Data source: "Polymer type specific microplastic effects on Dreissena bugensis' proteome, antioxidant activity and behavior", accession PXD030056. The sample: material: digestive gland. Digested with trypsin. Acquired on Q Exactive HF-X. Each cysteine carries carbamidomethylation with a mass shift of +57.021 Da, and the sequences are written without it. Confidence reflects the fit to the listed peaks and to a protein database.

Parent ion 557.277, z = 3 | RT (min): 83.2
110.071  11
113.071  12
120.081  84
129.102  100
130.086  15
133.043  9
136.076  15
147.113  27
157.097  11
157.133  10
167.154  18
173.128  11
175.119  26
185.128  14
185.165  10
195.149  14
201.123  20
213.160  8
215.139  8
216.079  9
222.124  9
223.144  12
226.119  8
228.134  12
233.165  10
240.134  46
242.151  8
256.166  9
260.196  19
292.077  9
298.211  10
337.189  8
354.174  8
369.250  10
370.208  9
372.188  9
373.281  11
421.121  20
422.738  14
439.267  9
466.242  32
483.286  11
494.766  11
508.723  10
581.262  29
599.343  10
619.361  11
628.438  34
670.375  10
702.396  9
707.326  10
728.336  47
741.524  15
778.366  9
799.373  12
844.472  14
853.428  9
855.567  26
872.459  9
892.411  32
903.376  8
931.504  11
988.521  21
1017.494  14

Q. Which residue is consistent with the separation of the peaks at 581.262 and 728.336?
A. gap=147.074; residue=phenylalanine (F); residue mass=147.068

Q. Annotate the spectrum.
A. 175.119 (y1 +R); 466.242 (y3 +QY); 581.262 (y4 +D); 728.336 (y5 +F); 799.373 (y6 +A); 599.343 (b5); 670.375 (b6 +A); 120.081 (imm F); 136.076 (imm Y)

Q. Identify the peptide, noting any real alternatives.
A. KLEIDANSAFDQYR
Chance of being right: 0.99
Next best: none in contention

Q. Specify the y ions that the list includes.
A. y1, y3, y4, y5 and y6.